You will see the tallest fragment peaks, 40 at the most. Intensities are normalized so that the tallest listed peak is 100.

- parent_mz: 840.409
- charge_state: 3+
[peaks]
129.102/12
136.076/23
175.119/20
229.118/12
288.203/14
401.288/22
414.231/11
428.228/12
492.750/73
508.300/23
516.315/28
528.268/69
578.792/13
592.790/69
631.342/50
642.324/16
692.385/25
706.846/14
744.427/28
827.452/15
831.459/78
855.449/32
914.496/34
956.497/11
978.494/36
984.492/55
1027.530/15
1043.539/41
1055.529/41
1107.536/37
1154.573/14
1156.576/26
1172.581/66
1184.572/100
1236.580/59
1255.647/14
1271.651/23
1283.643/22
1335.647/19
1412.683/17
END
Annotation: 175.119: y1 | 288.203: y2 | 401.288: y3 | 516.315: y4 | 631.342: y5 | 744.427: y6 | 831.459: y7 | 978.494: y8 | 1107.536: y9 | 1236.580: y10 | 1335.647: y11 | 508.300: b4 | 692.385: b6 | 855.449: b7 | 428.228: b7++ | 984.492: b8 | 492.750: b8++ | 1055.529: b9 | 528.268: b9++ | 1184.572: b10 | 592.790: b10++ | 1283.643: b11 | 642.324: b11++ | 1412.683: b12 | 706.846: b12++ | 914.496: y8-CH4SO | 1043.539: y9-CH4SO | 1172.581: y10-CH4SO | 1271.651: y11-CH4SO | 827.452: a7 | 956.497: a8 | 1027.530: a9 | 1156.576: a10 | 1255.647: a11 | 229.118: internal EV | 136.076: imm(Y)
Top candidate: HRITPSYEAEVEEM(+15.99)SIDDIIR (very high)
Elemental formula: C107H171N29O39S
Monoisotopic mass: 2518.2010 Da
Explained intensity: 96%
Backbone bonds with an ion: 16 of 20
Observed mass: 2518.205 Da

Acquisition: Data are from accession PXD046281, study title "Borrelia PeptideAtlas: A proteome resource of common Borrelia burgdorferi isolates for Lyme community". Taxonomy: Borreliella burgdorferi. Sample conditions: run type: fraction series; strain: B31-5A4; extract: total proteome, high pH reversed-phase fractionation; fraction: fraction 13.